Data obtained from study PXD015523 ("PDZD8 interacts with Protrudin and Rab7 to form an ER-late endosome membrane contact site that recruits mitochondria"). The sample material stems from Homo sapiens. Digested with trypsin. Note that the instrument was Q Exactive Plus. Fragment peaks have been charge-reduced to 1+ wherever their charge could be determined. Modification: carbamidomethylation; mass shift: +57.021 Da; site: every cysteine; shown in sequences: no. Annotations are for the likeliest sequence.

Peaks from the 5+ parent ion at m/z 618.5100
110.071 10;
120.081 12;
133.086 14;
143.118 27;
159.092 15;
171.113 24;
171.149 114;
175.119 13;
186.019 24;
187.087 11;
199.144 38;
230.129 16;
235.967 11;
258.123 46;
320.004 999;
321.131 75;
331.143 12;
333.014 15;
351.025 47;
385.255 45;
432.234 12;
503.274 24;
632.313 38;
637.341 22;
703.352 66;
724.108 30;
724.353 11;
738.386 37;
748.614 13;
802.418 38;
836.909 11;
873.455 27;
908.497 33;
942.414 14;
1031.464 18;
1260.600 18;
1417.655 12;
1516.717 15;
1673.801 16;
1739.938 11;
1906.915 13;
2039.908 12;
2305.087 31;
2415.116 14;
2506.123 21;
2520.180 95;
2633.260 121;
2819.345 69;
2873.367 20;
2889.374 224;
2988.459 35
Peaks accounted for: 110.07: immonium H; 120.08: immonium F; 159.09: immonium W; 171.15: a2; 175.12: y1; 199.14: b2; 385.26: y3; 637.34: y5; 738.39: y6; 836.91: y15++; 908.50: y8; 1260.60: y22++; 1417.66: y12; 1516.72: y13; 1906.92: y17; 2305.09: y20; 2415.12: y21-H2O; 2520.18: y22; 2633.26: y23; 2819.35: y24; 2873.37: y25-NH3
Assignment: VVAWLSQHNFPHGVVSFCDGLTHDPLR, probability 0.99
PTMs: only the fixed ones; Theoretical neutral mass: 3087.5137 Da; Matched intensity: 28%; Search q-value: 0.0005; Observed mass: 3087.514 Da